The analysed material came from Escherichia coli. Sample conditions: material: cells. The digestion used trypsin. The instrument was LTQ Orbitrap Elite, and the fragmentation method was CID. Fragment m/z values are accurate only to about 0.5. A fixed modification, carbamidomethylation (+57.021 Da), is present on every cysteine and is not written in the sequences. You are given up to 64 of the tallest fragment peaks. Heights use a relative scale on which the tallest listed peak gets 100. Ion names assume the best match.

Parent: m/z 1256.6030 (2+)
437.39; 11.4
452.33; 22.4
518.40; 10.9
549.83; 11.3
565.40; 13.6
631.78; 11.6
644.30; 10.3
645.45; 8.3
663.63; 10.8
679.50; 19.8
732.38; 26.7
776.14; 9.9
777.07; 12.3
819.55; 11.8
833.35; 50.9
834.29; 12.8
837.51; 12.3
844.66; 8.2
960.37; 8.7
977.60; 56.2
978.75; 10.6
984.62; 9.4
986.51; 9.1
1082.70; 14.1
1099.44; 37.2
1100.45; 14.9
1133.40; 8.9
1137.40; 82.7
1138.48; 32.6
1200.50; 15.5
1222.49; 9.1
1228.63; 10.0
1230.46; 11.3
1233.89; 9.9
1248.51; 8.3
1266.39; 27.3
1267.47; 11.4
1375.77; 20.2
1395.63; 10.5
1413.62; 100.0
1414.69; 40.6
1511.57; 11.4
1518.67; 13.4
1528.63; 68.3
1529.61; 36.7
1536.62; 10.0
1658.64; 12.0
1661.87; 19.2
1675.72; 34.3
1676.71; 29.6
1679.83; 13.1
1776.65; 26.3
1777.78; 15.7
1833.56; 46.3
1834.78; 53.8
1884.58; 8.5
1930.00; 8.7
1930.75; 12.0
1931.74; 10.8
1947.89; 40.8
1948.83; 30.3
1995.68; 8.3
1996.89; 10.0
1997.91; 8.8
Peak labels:
m/z 437.39: b_4
m/z 565.40: b_5
m/z 679.50: b_6
m/z 732.38: y_6
m/z 819.55: b_8-H2O
m/z 833.35: y_7
m/z 834.29: y_7+i
m/z 837.51: b_8
m/z 960.37: y_9-NH3
m/z 977.60: y_9
m/z 978.75: y_9+i
m/z 984.62: b_9
m/z 1082.70: b_10-NH3
m/z 1099.44: b_10
m/z 1100.45: b_10+i
m/z 1137.40: y_10
m/z 1138.48: y_10+i
m/z 1228.63: b_11-H2O
m/z 1266.39: y_11
m/z 1267.47: y_11+i
m/z 1375.77: b_12
m/z 1395.63: y_12-H2O
m/z 1413.62: y_12
m/z 1414.69: y_12+i
m/z 1511.57: y_13-NH3
m/z 1518.67: b_13-NH3
m/z 1528.63: y_13
m/z 1529.61: y_13+i
m/z 1658.64: y_14-NH3
m/z 1661.87: b_15-H2O
m/z 1675.72: y_14
m/z 1676.71: y_14+i
m/z 1679.83: b_15
m/z 1776.65: y_15
m/z 1777.78: y_15+i
m/z 1833.56: y_16
m/z 1930.75: y_17-NH3
m/z 1931.74: y_17-NH3+i
m/z 1947.89: y_17
m/z 1948.83: y_17+i
m/z 1995.68: b_18
Peptide candidates: {"IPLLQNGTFDFECGSTTNNVER": "99%"}
PTMs: only the fixed ones
Elemental formula: C107H166N30O38S
Monoisotopic mass: 2511.1700 Da
Precursor error: +8.5 ppm
Intensity explained: 79%
Bond coverage: 13 of 21
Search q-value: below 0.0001
Protein match: Glutamate/aspartate import solute-binding protein (gltI, P37902)
Location: 99-120
Protein's organism: Escherichia coli
Measured neutral mass: 2511.191 Da
Order not fixed by the main ion series: I1-L4, G14-S15, T17-N18, N19-R22